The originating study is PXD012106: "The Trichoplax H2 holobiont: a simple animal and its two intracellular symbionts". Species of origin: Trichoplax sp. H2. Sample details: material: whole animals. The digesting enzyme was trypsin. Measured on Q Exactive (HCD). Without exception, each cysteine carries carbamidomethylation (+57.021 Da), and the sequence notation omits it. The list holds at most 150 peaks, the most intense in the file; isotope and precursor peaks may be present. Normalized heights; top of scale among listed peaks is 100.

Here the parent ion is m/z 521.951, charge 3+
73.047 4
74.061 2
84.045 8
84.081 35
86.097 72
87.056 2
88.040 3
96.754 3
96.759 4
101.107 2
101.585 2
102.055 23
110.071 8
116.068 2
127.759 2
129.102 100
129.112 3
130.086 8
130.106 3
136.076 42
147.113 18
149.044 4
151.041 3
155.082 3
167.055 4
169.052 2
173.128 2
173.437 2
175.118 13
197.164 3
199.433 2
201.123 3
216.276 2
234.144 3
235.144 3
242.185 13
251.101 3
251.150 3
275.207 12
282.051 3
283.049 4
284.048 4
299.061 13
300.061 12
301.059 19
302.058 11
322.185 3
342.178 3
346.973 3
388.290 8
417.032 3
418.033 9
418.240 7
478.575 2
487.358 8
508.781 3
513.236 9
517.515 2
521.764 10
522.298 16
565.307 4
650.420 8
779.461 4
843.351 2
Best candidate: LKANNEDEYVIKK [secure, 99%]
Modified residues: none
Molecular formula: C69H114N18O23
Bonds covered: 7 of 12
Protein match: Tubulin-specific chaperone A (TRIADDRAFT_54517, B3RS94)
Observed mass: 1562.831 Da
Residues the ladder does not order: L1-K2, A3-D7
Fragment matches: 129.10 y1-H2O, 86.10 imm(L/I), 136.08 imm(Y), 84.08 imm(K-NH3), 102.06 imm(E), 147.11 y1, 242.19 b2, 275.21 y2, 487.36 y4, 388.29 y3, 84.05 imm(E-H2O), 130.09 y1-NH3, 650.42 y5, 779.46 y6, 88.04 imm(D), 130.11 y1-H2O M+1, 87.06 imm(N), 74.06 y1++, 101.11 imm(K)